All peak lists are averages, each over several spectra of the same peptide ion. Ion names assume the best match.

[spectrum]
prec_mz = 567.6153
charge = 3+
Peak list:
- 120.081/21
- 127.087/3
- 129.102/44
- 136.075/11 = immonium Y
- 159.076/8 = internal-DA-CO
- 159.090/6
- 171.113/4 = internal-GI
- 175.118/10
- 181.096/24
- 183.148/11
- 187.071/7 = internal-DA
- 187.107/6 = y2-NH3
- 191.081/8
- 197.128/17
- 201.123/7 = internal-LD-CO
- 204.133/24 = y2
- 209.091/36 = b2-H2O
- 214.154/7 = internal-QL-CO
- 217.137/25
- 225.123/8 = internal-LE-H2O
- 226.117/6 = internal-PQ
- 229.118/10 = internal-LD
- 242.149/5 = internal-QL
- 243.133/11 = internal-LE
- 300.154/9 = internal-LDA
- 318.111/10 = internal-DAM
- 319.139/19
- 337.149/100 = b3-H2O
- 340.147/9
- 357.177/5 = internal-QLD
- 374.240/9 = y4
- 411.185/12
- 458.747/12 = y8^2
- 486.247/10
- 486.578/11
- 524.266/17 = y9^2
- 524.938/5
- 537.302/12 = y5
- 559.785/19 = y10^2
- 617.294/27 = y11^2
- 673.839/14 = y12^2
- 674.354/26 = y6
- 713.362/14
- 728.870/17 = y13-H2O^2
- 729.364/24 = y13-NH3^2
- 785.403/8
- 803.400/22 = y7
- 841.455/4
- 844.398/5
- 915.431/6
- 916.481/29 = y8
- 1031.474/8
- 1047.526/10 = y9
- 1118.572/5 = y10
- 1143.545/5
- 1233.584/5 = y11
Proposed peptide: EPQLDAMLEHYGIKG 99%
Mods: none; Matched intensity: 65%; Taxon: Escherichia coli; Residues the ladder does not order: E1-Q3, G12-I13, K14-G15

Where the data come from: The biological source of the sample is Escherichia coli. Fragmentation was done with HCD.